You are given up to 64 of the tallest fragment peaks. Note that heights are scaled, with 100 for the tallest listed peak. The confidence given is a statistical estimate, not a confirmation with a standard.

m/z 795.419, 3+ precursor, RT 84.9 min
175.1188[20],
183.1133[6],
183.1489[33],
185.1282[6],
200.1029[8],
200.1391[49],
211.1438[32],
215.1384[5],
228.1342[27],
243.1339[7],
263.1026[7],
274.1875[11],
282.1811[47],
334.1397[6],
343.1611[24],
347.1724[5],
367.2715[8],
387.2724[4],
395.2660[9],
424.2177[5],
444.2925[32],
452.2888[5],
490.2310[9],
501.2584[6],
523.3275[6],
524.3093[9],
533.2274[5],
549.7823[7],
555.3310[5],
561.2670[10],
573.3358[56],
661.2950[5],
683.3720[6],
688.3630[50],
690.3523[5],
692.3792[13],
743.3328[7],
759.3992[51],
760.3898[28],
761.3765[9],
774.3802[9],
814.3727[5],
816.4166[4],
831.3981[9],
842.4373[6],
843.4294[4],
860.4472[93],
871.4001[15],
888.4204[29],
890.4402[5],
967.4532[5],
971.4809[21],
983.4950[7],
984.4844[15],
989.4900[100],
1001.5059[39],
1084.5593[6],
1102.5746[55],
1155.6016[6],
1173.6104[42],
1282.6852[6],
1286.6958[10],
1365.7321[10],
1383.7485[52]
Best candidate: NIDFAQAAGLPLAIETADEGLVR
Est. probability: 0.99
Competing matches: n/a
Theoretical neutral mass: 2383.2383 Da
Residues whose order the peaks leave open: N1-I2, Q6-A8
Fragment ions:
175.1188[20] (y1),
183.1133[6] (none),
183.1489[33] (int(LP-CO)),
185.1282[6] (int(LA)),
200.1029[8] (int(AQ)),
200.1391[49] (a2),
211.1438[32] (int(LP)),
215.1384[5] (int(IE-CO)),
228.1342[27] (b2),
243.1339[7] (int(IE)),
263.1026[7] (int(DF)),
274.1875[11] (y2),
282.1811[47] (int(PLA)),
334.1397[6] (int(DFA)),
343.1611[24] (b3),
347.1724[5] (int(FAQ)),
367.2715[8] (none),
387.2724[4] (y3),
395.2660[9] (int(LPLA)),
424.2177[5] (none),
444.2925[32] (y4),
452.2888[5] (none),
490.2310[9] (b4),
501.2584[6] (none),
523.3275[6] (none),
524.3093[9] (int(PLAIE)),
533.2274[5] (none),
549.7823[7] (none),
555.3310[5] (y5-H2O),
561.2670[10] (b5),
573.3358[56] (y5),
661.2950[5] (none),
683.3720[6] (y13-H2O(2+)),
688.3630[50] (y6),
690.3523[5] (none),
692.3792[13] (y13(2+)),
743.3328[7] (b7-NH3),
759.3992[51] (y7),
760.3898[28] (none),
761.3765[9] (none),
774.3802[9] (none),
814.3727[5] (b8-NH3),
816.4166[4] (none),
831.3981[9] (b8),
842.4373[6] (y8-H2O),
843.4294[4] (none),
860.4472[93] (y8),
871.4001[15] (b9-NH3),
888.4204[29] (b9),
890.4402[5] (none),
967.4532[5] (none),
971.4809[21] (y9-H2O),
983.4950[7] (b10-H2O),
984.4844[15] (b10-NH3),
989.4900[100] (y9),
1001.5059[39] (b10),
1084.5593[6] (y10-H2O),
1102.5746[55] (y10),
1155.6016[6] (y11-H2O),
1173.6104[42] (y11),
1282.6852[6] (b13),
1286.6958[10] (y12),
1365.7321[10] (y13-H2O),
1383.7485[52] (y13)

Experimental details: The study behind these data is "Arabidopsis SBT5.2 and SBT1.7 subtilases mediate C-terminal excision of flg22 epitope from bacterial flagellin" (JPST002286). Conditions of this sample: organism: Arabidopsis thaliana; strain: Columbia; material: leaf apoplastic fluid; genotype: wild type; extract: Lys-C/trypsin digest. Digestion protease: trypsin. The mass spectrometer used was Q Exactive, with HCD as the fragmentation method.